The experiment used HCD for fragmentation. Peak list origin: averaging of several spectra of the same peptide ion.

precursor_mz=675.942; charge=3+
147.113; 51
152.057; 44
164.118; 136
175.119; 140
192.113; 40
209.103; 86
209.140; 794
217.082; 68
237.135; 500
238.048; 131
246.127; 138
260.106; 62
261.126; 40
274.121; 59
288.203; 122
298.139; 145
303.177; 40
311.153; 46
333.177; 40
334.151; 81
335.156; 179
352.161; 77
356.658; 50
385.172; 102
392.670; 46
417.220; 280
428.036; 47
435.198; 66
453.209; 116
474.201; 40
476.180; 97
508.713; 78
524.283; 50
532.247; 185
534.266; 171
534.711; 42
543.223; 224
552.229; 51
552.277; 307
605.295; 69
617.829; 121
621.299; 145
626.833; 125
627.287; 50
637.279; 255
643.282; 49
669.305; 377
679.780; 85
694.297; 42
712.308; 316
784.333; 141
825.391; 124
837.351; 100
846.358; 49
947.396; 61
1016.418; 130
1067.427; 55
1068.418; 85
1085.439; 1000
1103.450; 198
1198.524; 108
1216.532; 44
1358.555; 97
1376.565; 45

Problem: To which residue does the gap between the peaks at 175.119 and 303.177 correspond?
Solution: It works out to 128.058, which fits glutamine (Q) (residue mass 128.059).

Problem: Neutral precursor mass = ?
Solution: 2024.804 Da, the result of (m/z minus 1.00728) times 3.

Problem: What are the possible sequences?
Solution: HVDTVC(cam)ISS(ph)YDHDNQR
Reliability: firm

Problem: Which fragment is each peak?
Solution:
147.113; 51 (unassigned)
152.057; 44 (unassigned)
164.118; 136 (unassigned)
175.119; 140 (y1)
192.113; 40 (unassigned)
209.103; 86 (unassigned)
209.140; 794 (a2)
217.082; 68 (int DT)
237.135; 500 (b2)
238.048; 131 (unassigned)
246.127; 138 (int C(cam)I-CO)
260.106; 62 (int VC(cam))
261.126; 40 (unassigned)
274.121; 59 (int C(cam)I)
288.203; 122 (unassigned)
298.139; 145 (unassigned)
303.177; 40 (y2)
311.153; 46 (unassigned)
333.177; 40 (unassigned)
334.151; 81 (b3-H2O)
335.156; 179 (y5++)
352.161; 77 (b3)
356.658; 50 (b6++)
385.172; 102 (unassigned)
392.670; 46 (y6++)
417.220; 280 (y3)
428.036; 47 (unassigned)
435.198; 66 (b4-H2O)
453.209; 116 (b4)
474.201; 40 (y7++)
476.180; 97 (int DTVC(cam))
508.713; 78 (y8-H3PO4++)
524.283; 50 (a5)
532.247; 185 (y4)
534.266; 171 (b5-H2O)
534.711; 42 (unassigned)
543.223; 224 (unassigned)
552.229; 51 (y9-H3PO4++)
552.277; 307 (b5)
605.295; 69 (unassigned)
617.829; 121 (unassigned)
621.299; 145 (unassigned)
626.833; 125 (unassigned)
627.287; 50 (unassigned)
637.279; 255 (unassigned)
643.282; 49 (precursor-H3PO4+++)
669.305; 377 (y5)
679.780; 85 (unassigned)
694.297; 42 (b6-H2O)
712.308; 316 (b6)
784.333; 141 (y6)
825.391; 124 (b7)
837.351; 100 (unassigned)
846.358; 49 (y14-H3PO4++)
947.396; 61 (y7)
1016.418; 130 (y8-H3PO4)
1067.427; 55 (unassigned)
1068.418; 85 (unassigned)
1085.439; 1000 (unassigned)
1103.450; 198 (y9-H3PO4)
1198.524; 108 (unassigned)
1216.532; 44 (y10-H3PO4)
1358.555; 97 (unassigned)
1376.565; 45 (y11-H3PO4)

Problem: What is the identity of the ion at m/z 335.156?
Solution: m/z 335.156 is labelled y5++, which refers to the last 5 residues (HDNQR), charge 2+.

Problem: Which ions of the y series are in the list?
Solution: y1, y2, y3, y4, y5, y6 and y7.

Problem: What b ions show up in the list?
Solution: b2, b3, b4, b5, b6 and b7.

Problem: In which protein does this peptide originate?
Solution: Xanthine-guanine phosphoribosyltransferase (gpt, P0A9M5), residues 54 to 69.